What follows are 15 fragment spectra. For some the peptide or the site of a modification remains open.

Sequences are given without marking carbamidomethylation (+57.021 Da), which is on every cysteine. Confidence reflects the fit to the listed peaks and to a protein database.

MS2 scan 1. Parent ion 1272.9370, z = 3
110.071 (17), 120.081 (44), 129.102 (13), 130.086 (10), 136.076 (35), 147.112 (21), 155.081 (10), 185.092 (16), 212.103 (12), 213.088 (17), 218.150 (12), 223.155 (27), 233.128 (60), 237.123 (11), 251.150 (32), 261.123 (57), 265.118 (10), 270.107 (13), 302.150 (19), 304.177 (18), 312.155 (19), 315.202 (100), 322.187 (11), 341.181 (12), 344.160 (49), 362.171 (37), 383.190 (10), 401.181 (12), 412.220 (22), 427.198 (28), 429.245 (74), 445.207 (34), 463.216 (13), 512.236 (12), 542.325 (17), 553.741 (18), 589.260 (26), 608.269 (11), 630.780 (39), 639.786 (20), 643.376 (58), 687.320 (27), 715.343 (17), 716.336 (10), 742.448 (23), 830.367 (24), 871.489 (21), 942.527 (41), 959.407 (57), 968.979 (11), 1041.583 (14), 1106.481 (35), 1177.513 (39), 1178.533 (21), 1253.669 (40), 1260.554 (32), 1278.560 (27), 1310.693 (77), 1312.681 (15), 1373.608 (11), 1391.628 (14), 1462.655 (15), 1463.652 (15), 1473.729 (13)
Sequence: HIATYEDEFATLAGDSSAPYTTYGPDVAEVTINPAK with an M+2 precursor
How sure: near certain, 99%
Labelled peaks:
y1: 147.112
y2: 218.150
y3: 315.202
y4: 429.245
y5: 542.325
y6: 643.376
y7: 742.448
y8: 871.489
y9: 942.527
y10: 1041.583
y12: 1253.669
y13: 1310.693
b2: 251.150
b3: 322.187
b6: 715.343
b7: 830.367
b8: 959.407
b9: 1106.481
b9²⁺: 553.741
b10: 1177.513
b10²⁺: 589.260
b11: 1278.560
b11²⁺: 639.786
y1-H2O: 129.102
y1-NH3: 130.086
y4-NH3: 412.220
b3-H2O: 304.177
b11-H2O: 1260.554
b11-H2O²⁺: 630.780
b12-H2O²⁺: 687.320
b28-H2O²⁺: 1463.652
a2: 223.155
int GP: 155.081
int PD-CO: 185.092
int NP: 212.103
int PD: 213.088
int PY-CO: 233.128
int TY-CO: 237.123
int PY: 261.123
int TY: 265.118
int GPD: 270.107
int PDV: 312.155
int PYT-H2O: 344.160
int PYT: 362.171
int PDVA: 383.190
int PYTT: 463.216
int PDVAE: 512.236
Imm-H: 110.071
Imm-F: 120.081
Imm-Y: 136.076

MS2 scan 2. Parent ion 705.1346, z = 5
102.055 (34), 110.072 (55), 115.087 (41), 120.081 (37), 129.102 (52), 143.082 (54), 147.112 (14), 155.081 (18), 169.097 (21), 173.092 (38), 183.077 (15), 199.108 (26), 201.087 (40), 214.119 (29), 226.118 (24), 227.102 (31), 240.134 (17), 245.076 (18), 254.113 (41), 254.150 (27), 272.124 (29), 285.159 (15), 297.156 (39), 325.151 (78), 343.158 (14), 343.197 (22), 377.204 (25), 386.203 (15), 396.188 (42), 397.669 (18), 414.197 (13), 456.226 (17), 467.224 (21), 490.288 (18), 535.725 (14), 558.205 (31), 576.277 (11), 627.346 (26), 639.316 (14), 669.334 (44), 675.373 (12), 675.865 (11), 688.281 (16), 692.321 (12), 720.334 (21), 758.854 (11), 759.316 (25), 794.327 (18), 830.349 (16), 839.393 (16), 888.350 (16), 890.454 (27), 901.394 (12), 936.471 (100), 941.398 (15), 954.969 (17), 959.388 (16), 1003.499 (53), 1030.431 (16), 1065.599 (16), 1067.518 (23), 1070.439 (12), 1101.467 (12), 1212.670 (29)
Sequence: EAAAAAAAEKGEEDEAPESEDVHFEPVIHLTEK with an M+2 precursor
How sure: very likely, 90%
Labelled peaks:
y1: 147.112
y3: 377.204
y4: 490.288
y5: 627.346
y9: 1065.599
y10: 1212.670
y11²⁺: 675.373
y15²⁺: 890.454
y16²⁺: 954.969
y17²⁺: 1003.499
y17³⁺: 669.334
b2: 201.087
b3: 272.124
b4: 343.158
b5: 414.197
y1-H2O: 129.102
b2-H2O: 183.077
b3-H2O: 254.113
b4-H2O: 325.151
b5-H2O: 396.188
b6-H2O: 467.224
a1: 102.055
a2: 173.092
a5: 386.203
int AA-CO: 115.087
int AA: 143.082
int AP: 169.097
int PE-CO: 199.108
int AAA: 214.119
int PE: 227.102
int ED: 245.076
int PESED: 558.205
Imm-H: 110.072
Imm-F: 120.081

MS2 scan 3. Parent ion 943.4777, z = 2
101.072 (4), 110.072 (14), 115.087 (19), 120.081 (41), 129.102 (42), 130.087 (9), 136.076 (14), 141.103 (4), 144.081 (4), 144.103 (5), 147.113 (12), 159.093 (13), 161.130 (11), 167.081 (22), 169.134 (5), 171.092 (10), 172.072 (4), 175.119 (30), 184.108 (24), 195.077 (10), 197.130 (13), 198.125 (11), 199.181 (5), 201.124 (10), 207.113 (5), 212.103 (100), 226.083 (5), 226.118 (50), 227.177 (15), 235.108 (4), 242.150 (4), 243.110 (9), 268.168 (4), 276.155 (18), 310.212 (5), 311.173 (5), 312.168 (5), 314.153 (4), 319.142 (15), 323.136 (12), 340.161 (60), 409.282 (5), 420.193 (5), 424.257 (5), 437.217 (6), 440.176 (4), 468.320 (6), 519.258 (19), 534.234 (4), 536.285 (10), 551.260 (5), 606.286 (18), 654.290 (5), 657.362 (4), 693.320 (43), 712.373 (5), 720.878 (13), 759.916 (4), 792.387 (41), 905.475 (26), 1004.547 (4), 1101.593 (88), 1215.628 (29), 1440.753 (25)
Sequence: unassigned

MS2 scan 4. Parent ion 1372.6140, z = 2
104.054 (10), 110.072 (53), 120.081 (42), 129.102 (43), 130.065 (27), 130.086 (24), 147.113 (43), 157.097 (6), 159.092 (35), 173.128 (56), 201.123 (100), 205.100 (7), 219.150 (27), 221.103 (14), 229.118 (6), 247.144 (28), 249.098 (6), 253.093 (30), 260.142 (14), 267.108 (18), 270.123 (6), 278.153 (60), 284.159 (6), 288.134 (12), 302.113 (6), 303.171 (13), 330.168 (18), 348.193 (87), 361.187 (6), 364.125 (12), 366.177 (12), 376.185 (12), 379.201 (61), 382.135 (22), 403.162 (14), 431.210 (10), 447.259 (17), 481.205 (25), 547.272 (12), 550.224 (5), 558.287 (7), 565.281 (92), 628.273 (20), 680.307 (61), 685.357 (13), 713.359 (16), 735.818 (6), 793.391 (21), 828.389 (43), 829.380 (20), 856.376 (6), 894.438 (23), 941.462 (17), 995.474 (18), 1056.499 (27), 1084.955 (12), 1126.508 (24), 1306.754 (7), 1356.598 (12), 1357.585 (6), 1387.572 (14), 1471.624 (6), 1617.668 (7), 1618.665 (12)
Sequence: TVFVEHDLDSEDTEMTTIDWTMK with an M+1 precursor
How sure: near certain, 99%
Labelled peaks:
y1: 147.113
y2: 278.153
y3: 379.201
y4: 565.281
y5: 680.307
y6: 793.391
y7: 894.438
y8: 995.474
y11: 1356.598
y12: 1471.624
b2: 201.123
b3: 348.193
b4: 447.259
b6: 713.359
b7: 828.389
b8: 941.462
b9: 1056.499
b14: 1617.668
y1-H2O: 129.102
y1-NH3: 130.086
y2-H2O: 260.142
y3-H2O: 361.187
y4-H2O: 547.272
b5-H2O: 558.287
b13-H2O²⁺: 735.818
a2: 173.128
int VF-CO: 219.150
int VE: 229.118
int VF: 247.144
int EH-H2O: 249.098
int HD: 253.093
int EH: 267.108
int WT-H2O: 270.123
int WT: 288.134
int DW: 302.113
int TID: 330.168
int EHD-H2O: 364.125
int VEH: 366.177
int FVE: 376.185
int EHD: 382.135
int DWT: 403.162
int TTID: 431.210
int VEHD: 481.205
Imm-M: 104.054
Imm-H: 110.072
Imm-F: 120.081
Imm-W: 159.092
b14 M+1: 1618.665

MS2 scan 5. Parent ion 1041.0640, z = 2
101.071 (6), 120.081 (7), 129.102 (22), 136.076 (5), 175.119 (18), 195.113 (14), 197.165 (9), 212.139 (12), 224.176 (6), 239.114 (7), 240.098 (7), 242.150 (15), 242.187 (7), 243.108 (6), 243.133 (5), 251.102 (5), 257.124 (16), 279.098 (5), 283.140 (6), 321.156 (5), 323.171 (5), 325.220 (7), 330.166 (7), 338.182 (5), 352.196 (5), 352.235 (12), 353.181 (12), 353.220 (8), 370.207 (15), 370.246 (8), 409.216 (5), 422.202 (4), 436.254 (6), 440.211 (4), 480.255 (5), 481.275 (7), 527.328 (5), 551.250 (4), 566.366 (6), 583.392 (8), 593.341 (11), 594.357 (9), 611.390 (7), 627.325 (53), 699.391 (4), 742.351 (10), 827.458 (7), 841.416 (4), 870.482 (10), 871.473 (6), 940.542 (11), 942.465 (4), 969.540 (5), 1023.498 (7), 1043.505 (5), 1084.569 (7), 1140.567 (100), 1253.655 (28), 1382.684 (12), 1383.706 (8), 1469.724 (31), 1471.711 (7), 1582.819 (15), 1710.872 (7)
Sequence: KLQQLSELPTTVDFAAYR with an M+1 precursor
How sure: near certain, 99%
Labelled peaks:
y1: 175.119
y2: 338.182
y3: 409.216
y4: 480.255
y5: 627.325
y6: 742.351
y7: 841.416
y8: 942.465
y9: 1043.505
y10: 1140.567
y11: 1253.655
y12: 1382.684
y13: 1469.724
y14: 1582.819
y15: 1710.872
b2: 242.187
b3: 370.246
b5: 611.390
b7: 827.458
b8: 940.542
y2-NH3: 321.156
b2-H2O: 224.176
b3-H2O: 352.235
b3-NH3: 353.220
b4-NH3: 481.275
b5-NH3: 594.357
a5: 583.392
int LQ: 242.150
int EL: 243.133
int QQ: 257.124
int LSE: 330.166
int LQQ: 370.207
Imm-Q: 101.071
Imm-F: 120.081
Imm-Y: 136.076

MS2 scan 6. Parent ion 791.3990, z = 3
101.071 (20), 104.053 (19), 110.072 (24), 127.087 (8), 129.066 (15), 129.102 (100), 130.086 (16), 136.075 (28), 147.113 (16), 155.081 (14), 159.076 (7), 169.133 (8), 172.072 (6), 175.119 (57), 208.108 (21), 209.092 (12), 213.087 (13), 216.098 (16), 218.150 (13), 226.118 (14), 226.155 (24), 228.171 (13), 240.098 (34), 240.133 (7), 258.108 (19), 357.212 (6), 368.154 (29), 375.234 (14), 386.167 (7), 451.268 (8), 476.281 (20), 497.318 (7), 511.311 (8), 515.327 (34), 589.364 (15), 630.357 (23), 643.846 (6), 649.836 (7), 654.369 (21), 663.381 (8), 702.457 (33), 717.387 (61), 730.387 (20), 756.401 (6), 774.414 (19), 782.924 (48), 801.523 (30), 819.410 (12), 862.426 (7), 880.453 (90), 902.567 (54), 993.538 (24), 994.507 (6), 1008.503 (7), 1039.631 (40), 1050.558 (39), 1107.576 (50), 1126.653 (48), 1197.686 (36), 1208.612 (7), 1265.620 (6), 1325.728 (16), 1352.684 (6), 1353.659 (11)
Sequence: QPPKGPAAMNGGGTGGLYSDQLVR with an M+1 precursor
How sure: likely, 65%
Also possible: QPPKGPAAMN[Deamidated]GGGTGGLYSDQLVR (long shot, 25%)
Labelled peaks for the leading candidate:
y1: 175.119
y4: 515.327
y5: 630.357
y6: 717.387
y7: 880.453
y8: 993.538
y9: 1050.558
y10: 1107.576
y11: 1208.612
b2: 226.118
b4: 451.268
y4-H2O: 497.318
y7-H2O: 862.426
b2-H2O: 208.108
b2-NH3: 209.092
b8-NH3: 730.387
a1: 101.071
int GGG: 172.072
int GGT: 216.098
int PAA: 240.133
Imm-M: 104.053
Imm-Y: 136.075

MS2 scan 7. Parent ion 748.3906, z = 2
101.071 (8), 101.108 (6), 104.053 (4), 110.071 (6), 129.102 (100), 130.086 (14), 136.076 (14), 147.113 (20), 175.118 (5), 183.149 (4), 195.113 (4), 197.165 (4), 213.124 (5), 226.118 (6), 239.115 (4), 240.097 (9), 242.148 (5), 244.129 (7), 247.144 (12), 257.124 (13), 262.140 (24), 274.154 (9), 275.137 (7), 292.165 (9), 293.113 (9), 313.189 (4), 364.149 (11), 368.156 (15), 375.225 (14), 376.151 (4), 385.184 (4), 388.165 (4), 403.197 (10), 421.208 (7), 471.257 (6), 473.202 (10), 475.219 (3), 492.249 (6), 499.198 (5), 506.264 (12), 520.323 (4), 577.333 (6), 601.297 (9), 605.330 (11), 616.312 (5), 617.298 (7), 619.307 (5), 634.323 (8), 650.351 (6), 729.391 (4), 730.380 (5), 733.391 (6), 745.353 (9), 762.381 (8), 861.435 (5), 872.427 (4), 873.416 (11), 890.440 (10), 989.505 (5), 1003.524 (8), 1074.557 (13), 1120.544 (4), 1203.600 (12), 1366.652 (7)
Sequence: KYEAIQQQMLDK with an M+1 precursor
How sure: near certain, 99%
Labelled peaks:
y1: 147.113
y2: 262.140
y3: 375.225
y4: 506.264
y5: 634.323
y6: 762.381
y7: 890.440
y8: 1003.524
y9: 1074.557
y10: 1203.600
b2: 292.165
b3: 421.208
b4: 492.249
b5: 605.330
b6: 733.391
b8: 989.505
b9: 1120.544
y1-H2O: 129.102
y1-NH3: 130.086
y2-H2O: 244.129
y5-H2O: 616.312
y5-NH3: 617.298
y6-NH3: 745.353
y7-H2O: 872.427
y7-NH3: 873.416
b2-H2O: 274.154
b2-NH3: 275.137
b3-H2O: 403.197
b4-NH3: 475.219
a1: 101.108
a5: 577.333
int IQ: 242.148
int QQ: 257.124
int YE: 293.113
int AIQ: 313.189
int YEA: 364.149
int QQQ: 385.184
int QQM: 388.165
Imm-Q: 101.071
Imm-M: 104.053
Imm-Y: 136.076

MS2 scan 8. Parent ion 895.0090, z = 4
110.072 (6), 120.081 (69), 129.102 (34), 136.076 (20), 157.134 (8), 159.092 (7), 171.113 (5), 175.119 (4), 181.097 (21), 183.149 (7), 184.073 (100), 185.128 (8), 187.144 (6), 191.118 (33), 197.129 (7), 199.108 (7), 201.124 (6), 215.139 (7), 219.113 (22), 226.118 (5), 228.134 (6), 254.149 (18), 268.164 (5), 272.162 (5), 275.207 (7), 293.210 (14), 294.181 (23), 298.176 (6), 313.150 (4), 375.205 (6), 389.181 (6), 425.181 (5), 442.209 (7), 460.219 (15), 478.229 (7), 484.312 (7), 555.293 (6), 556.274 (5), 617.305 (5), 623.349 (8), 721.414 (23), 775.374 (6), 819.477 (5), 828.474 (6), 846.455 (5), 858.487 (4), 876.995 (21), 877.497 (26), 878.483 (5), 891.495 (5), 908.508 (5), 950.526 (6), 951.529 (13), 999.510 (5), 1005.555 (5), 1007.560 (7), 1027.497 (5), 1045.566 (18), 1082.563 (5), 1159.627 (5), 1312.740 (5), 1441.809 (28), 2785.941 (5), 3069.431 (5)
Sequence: AFSTAITTIASLSLALNFPTLPSVIHSVVNAYKK with an M+2 precursor
How sure: very likely, 85%
Labelled peaks:
y2: 275.207
y5: 623.349
y8: 908.508
y9: 1045.566
y13: 1441.809
y13²⁺: 721.414
y15²⁺: 828.474
y16²⁺: 876.995
y17²⁺: 950.526
y18²⁺: 1007.560
b2: 219.113
b5: 478.229
y1-H2O: 129.102
y8-NH3: 891.495
y15-H2O²⁺: 819.477
b4-H2O: 389.181
b5-H2O: 460.219
b12-H2O: 1159.627
a2: 191.118
int AI-CO: 157.134
int PT-CO: 171.113
int PT-H2O: 181.097
int AI: 185.128
int IT-CO: 187.144
int IT-H2O: 197.129
int PT: 199.108
int SL: 201.124
int IT: 215.139
int LN: 228.134
int IAS-H2O: 254.149
int IAS: 272.162
int LPS: 298.176
Imm-H: 110.072
Imm-F: 120.081
Imm-Y: 136.076
y16²⁺ M+1: 877.497

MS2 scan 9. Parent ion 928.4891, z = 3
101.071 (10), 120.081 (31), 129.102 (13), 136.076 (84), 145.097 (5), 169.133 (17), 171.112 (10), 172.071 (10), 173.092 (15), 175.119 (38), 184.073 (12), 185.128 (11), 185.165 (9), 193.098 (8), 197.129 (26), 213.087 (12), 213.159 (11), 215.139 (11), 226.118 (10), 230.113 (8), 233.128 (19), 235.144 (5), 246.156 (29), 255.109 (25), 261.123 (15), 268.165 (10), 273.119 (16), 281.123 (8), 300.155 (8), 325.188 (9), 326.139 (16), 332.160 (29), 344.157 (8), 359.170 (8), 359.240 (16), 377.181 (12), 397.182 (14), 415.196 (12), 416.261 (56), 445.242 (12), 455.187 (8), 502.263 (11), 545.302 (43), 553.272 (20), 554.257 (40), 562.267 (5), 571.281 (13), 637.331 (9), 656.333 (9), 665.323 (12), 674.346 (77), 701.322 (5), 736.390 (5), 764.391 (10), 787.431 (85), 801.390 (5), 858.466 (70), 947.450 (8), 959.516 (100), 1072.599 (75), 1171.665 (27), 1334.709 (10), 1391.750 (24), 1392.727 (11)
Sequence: GNTAAGVFTQPYALGYVLTALEEGIAR with an M+1 precursor
How sure: near certain, 99%
Labelled peaks:
y1: 175.119
y2: 246.156
y3: 359.240
y4: 416.261
y5: 545.302
y6: 674.346
y7: 787.431
y8: 858.466
y9: 959.516
y10: 1072.599
y11: 1171.665
y13: 1391.750
b2: 172.071
b3: 273.119
b4: 344.157
b5: 415.196
b7: 571.281
b10: 947.450
y6-H2O: 656.333
b3-H2O: 255.109
b5-H2O: 397.182
b6-NH3: 455.187
b7-H2O: 553.272
b7-NH3: 554.257
b8-NH3: 701.322
b9-H2O: 801.390
int TA-CO: 145.097
int LG: 171.112
int TA: 173.092
int AL: 185.128
int VL-CO: 185.165
int LT-H2O: 197.129
int VL: 213.159
int LT: 215.139
int QP: 226.118
int TQ: 230.113
int PY-CO: 233.128
int PY: 261.123
int EGI: 300.155
int PYA: 332.160
int FTQ-H2O: 359.170
int FTQ: 377.181
int PYAL: 445.242
int PYALG: 502.263
Imm-Q: 101.071
Imm-F: 120.081
Imm-Y: 136.076

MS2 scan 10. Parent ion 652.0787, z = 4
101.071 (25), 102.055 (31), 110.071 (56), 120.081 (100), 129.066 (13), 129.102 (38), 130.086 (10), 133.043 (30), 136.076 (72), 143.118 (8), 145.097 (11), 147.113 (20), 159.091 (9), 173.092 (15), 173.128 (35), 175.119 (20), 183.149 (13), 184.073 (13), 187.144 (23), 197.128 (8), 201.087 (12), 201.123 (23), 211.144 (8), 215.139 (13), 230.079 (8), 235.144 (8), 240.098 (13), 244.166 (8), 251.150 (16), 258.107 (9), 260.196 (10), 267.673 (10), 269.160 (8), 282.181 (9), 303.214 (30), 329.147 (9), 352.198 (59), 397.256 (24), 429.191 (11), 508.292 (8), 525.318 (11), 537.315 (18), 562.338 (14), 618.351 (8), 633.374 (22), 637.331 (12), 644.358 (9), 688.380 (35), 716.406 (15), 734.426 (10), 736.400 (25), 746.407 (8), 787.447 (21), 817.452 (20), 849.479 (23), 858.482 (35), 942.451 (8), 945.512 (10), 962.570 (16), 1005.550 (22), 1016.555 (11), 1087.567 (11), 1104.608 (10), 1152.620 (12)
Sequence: TLHPIATCETAEQFFAVYQHLK with an M+1 precursor
How sure: near certain, 98%
Labelled peaks:
y1: 147.113
y2: 260.196
y3: 397.256
y4: 525.318
y5: 688.380
y6: 787.447
y7: 858.482
y8: 1005.550
y9: 1152.620
b2: 215.139
b3: 352.198
b5: 562.338
b6: 633.374
b7: 734.426
y1-H2O: 129.102
y1-NH3: 130.086
y4-NH3: 508.292
b2-H2O: 197.128
b7-H2O: 716.406
a2: 187.144
int AT-CO: 145.097
int AT: 173.092
int PI-CO: 183.149
int AE: 201.087
int PI: 211.144
int EQ-H2O: 240.098
int LH: 251.150
int EQ: 258.107
int PIA: 282.181
int AEQ: 329.147
int YQH: 429.191
Imm-Q: 101.071
Imm-E: 102.055
Imm-H: 110.071
Imm-F: 120.081
Imm-C(cam): 133.043
Imm-Y: 136.076

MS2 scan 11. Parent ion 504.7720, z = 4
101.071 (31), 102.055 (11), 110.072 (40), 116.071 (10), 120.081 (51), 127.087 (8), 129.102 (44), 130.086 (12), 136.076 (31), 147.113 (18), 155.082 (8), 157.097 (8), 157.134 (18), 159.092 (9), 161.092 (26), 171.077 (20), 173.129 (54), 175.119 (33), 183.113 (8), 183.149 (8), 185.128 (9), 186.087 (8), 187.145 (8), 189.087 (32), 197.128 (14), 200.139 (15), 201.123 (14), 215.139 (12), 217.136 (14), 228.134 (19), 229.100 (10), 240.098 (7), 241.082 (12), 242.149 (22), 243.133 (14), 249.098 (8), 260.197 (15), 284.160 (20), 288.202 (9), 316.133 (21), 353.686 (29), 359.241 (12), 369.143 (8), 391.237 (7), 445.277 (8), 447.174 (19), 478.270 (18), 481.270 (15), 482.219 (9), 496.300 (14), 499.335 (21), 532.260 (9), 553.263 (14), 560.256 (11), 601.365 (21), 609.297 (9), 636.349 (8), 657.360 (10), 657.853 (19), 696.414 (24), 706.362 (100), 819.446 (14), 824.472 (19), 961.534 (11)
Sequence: QEEIALQLEHQSLHALR with an M+1 precursor
How sure: very likely, 90%
Labelled peaks:
y1: 175.119
y2: 288.202
y3: 359.241
y4: 496.300
y6: 696.414
y7: 824.472
y8: 961.534
y8²⁺: 481.270
y11-H2O²⁺: 657.360
y11-NH3²⁺: 657.853
b2-H2O: 240.098
b2-NH3: 241.082
b3-H2O: 369.143
b4-H2O: 482.219
b5-H2O: 553.263
a1: 101.071
Imm-E: 102.055
Imm-H: 110.072

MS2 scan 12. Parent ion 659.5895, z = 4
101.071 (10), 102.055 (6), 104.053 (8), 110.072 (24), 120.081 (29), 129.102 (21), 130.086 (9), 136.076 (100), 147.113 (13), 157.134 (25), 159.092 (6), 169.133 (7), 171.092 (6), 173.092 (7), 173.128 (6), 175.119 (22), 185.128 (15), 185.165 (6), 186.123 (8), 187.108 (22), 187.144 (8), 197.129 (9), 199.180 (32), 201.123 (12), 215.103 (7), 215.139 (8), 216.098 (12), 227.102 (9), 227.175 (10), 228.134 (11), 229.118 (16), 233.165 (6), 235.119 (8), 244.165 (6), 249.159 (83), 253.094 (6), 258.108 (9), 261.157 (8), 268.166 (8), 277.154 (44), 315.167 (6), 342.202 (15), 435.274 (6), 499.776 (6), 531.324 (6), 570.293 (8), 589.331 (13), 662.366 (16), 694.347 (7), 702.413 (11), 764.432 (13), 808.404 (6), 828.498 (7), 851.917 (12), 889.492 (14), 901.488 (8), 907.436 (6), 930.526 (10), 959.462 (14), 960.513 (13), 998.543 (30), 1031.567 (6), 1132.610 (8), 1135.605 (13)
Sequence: LYIIDVSQSVEHDHPHSLEFLR with an M+1 precursor
How sure: near certain, 99%
Labelled peaks:
y1: 175.119
y3: 435.274
y6: 764.432
y7: 901.488
y8: 998.543
y8²⁺: 499.776
y9: 1135.605
y11²⁺: 694.347
y13²⁺: 808.404
y14²⁺: 851.917
y16²⁺: 959.462
b2: 277.154
y15-NH3²⁺: 907.436
a2: 249.159
int SL-CO: 173.128
int VS: 187.108
int II-CO: 199.180
int SL: 201.123
int DV: 215.103
int SQ: 216.098
int II: 227.175
int ID: 229.118
int HP: 235.119
int HD: 253.094
int VSQ: 315.167
int IID: 342.202
Imm-Q: 101.071
Imm-E: 102.055
Imm-H: 110.072
Imm-F: 120.081
Imm-Y: 136.076

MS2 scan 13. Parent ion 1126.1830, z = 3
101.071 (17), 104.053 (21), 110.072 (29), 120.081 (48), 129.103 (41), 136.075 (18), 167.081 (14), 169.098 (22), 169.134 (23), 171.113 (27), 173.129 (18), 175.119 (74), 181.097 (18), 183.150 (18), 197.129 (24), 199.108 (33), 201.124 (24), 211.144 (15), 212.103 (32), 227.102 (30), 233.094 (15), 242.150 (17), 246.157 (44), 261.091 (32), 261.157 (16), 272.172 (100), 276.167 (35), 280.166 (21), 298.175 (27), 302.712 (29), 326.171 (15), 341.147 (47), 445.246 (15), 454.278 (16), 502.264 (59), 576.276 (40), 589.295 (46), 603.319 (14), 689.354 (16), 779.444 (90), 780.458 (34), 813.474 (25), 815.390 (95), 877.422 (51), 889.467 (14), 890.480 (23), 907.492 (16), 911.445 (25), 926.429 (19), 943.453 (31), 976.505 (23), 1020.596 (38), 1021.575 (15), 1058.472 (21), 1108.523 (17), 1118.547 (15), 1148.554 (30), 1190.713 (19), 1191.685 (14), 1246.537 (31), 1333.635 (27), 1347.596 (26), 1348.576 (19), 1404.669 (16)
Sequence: SVS[Phospho]PIHPLPPSITCSFEVTGMDQPESPETR with an M+1 precursor
How sure: toss-up, 45%
Also possible: S[Phospho]VSPIHPLPPSITCSFEVTGMDQPESPETR with an M+1 precursor (toss-up, 45%)
Labelled peaks for the leading candidate:
y1: 175.119
y2: 276.167
y4: 502.264
y5: 589.295
y7: 815.390
y8: 943.453
y9: 1058.472
y11: 1246.537
y12: 1347.596
b8: 911.445
y8-NH3: 926.429
b2-H2O: 169.098
b6-H3PO4: 603.319
int PSI-H2O: 280.166
int PSI: 298.175
int DQP: 341.147
Imm-Q: 101.071
Imm-M: 104.053
Imm-H: 110.072
Imm-F: 120.081

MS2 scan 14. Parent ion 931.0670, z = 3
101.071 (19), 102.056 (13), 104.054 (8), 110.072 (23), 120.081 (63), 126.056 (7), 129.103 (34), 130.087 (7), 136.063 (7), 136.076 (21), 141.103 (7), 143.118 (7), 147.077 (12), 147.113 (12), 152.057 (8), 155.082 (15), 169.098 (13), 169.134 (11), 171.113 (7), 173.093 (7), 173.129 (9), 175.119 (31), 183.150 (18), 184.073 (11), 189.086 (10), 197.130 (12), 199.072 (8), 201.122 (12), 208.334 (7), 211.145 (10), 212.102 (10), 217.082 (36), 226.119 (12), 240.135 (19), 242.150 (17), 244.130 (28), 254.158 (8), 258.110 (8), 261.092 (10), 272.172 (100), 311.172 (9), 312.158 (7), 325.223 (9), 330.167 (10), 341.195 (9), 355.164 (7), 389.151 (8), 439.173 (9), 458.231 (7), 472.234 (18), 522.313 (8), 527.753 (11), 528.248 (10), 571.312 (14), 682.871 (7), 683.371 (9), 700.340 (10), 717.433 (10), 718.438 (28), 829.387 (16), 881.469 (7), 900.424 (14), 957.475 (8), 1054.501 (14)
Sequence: SELQSIMEQFSEGGGGPGAEEVMS[Phospho]PR with an M+2 precursor
How sure: very likely, 90%
Labelled peaks:
y1: 175.119
y2: 272.172
y3: 439.173
b2: 217.082
b3: 330.167
b4: 458.231
y3-H3PO4: 341.195
y4-H3PO4: 472.234
y6-H3PO4: 700.340
y7-H3PO4: 829.387
y10-H3PO4: 1054.501
y10-H3PO4²⁺: 527.753
b2-H2O: 199.072
b3-H2O: 312.158
b8-H2O: 900.424
a2: 189.086
int GP: 155.082
int SI-CO: 173.129
int SI: 201.122
int GGP: 212.102
int PGA: 226.119
int LQ: 242.150
int EQ: 258.110
int ME: 261.092
int PGAE: 355.164
int MEQ: 389.151
Imm-Q: 101.071
Imm-E: 102.056
Imm-M: 104.054
Imm-F: 120.081

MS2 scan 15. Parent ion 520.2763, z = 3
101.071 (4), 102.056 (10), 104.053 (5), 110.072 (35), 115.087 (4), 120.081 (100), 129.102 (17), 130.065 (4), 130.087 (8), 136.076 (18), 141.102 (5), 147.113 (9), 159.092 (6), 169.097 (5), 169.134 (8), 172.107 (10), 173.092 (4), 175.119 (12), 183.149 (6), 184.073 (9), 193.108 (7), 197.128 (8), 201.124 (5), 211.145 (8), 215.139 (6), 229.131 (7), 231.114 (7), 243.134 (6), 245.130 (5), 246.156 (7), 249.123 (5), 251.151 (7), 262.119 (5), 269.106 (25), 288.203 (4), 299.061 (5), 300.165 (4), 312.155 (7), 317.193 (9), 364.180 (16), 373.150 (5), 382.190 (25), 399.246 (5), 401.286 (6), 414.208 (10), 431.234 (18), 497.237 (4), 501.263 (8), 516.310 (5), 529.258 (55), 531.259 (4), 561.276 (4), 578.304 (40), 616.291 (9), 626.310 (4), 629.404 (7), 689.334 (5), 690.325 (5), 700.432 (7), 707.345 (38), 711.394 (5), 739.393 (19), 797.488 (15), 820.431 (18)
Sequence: HMIFPLLEFNAGR[Methyl]
How sure: very likely, 85%
Labelled peaks:
y2: 246.156
y3: 317.193
y4: 431.234
y5: 578.304
y6: 707.345
y7: 820.431
b2: 269.106
b3: 382.190
b4: 529.258
b5: 626.310
b6: 739.393
y1-NH3: 172.107
y2-NH3: 229.131
y3-NH3: 300.165
y4-NH3: 414.208
y5-NH3: 561.276
y6-H2O: 689.334
y6-NH3: 690.325
b3-H2O: 364.180
a4: 501.263
int PL-CO: 183.149
int PL: 211.145
int LE-CO: 215.139
int LE: 243.134
int MI: 245.130
int FN: 262.119
Imm-E: 102.056
Imm-M: 104.053
Imm-H: 110.072
Imm-F: 120.081

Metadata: Sample from Neurospora crassa. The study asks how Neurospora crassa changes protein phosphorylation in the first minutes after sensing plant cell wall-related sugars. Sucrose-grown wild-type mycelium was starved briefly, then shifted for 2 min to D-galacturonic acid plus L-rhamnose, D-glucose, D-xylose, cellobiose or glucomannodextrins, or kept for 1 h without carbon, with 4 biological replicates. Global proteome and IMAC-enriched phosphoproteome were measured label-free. The enzyme used for digestion was trypsin. Analysis was carried out on Q Exactive.